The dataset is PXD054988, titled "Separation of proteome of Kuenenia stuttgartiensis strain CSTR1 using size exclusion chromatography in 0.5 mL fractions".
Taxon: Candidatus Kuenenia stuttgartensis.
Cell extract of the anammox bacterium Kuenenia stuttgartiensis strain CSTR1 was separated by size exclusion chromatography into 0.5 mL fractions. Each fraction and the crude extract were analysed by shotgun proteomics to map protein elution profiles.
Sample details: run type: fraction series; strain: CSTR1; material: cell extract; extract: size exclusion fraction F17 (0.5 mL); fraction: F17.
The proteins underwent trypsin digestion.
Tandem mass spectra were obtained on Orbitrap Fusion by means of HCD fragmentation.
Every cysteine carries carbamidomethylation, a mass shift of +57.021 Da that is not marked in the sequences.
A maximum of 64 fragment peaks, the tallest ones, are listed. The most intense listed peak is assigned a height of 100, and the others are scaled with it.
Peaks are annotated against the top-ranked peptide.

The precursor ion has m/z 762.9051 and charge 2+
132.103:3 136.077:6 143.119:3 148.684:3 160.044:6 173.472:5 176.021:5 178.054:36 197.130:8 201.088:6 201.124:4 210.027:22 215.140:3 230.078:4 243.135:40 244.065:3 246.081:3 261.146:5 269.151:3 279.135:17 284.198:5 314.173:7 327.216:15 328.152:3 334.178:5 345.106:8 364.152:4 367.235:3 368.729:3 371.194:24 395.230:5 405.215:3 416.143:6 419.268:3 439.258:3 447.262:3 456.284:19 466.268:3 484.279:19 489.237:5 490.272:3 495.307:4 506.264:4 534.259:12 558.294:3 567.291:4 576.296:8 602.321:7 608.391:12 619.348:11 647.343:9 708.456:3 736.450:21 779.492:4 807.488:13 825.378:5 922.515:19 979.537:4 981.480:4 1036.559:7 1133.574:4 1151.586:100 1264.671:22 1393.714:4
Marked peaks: y1 = 132.10; y2 = 261.15; b3 = 327.22; b5 = 495.31; b6 = 608.39; b7 = 736.45; b7^2 = 368.73; b8 = 807.49; b9 = 922.52; b10 = 979.54; b10^2 = 490.27; b11 = 1036.56; b12 = 1151.59; b12^2 = 576.30; b13 = 1264.67; b14 = 1393.71; y2-18 = 243.14; b12-18 = 1133.57; b12-18^2 = 567.29; a2 = 143.12; a7 = 708.46; a8 = 779.49; DGG internal = 230.08; DGGD internal = 345.11
Top candidate: GIRPALQADGGDIEL (prob. 99%)
Modified residues: none | Calculated mass: 1523.7944 Da | Bond coverage: 11 of 14 | From protein: NIF system FeS cluster assembly NifU C-terminal domain-containing protein (KsCSTR_27240, Q1Q0K4) | Organism: Kuenenia stuttgartiensis | Cleavage: one end was not made by the enzyme | Stretches of unproven order: G1-R3, P4-A5